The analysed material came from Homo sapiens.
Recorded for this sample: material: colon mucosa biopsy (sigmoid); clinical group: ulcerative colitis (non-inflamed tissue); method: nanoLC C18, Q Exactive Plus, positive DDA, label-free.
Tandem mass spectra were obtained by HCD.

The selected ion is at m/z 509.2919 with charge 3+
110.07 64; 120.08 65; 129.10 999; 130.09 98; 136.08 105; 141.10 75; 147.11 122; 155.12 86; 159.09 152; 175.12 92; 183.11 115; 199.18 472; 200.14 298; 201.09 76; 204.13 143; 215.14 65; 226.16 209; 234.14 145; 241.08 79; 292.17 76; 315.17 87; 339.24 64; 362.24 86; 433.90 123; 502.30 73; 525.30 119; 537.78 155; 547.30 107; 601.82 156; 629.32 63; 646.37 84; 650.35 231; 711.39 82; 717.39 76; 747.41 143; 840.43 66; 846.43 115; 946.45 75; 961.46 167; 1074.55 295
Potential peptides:
1. LLPKLDELRDEGK, confident
Chemical formula: C67H116N18O22
Calculated monoisotopic mass: 1524.8512 Da
Precursor error: +1.8 ppm
Matched intensity: 56%
From protein: Albumin (ALB, P02768)
Protein's organism: Homo sapiens
Measured neutral mass: 1524.854 Da
Residues whose order the peaks leave open: L8-E11
Identified fragments: 129.10 -> y1-H2O, 199.18 -> a2, 1074.55 -> y9, 650.35 -> y11++, 961.46 -> y8, 601.82 -> y10++, 537.78 -> y9++, 204.13 -> y2, 433.90 -> y11+++, 147.11 -> y1, 846.43 -> y7, 130.09 -> y1-NH3, 315.17 -> y3-H2O, 717.39 -> y6, 339.24 -> int LPK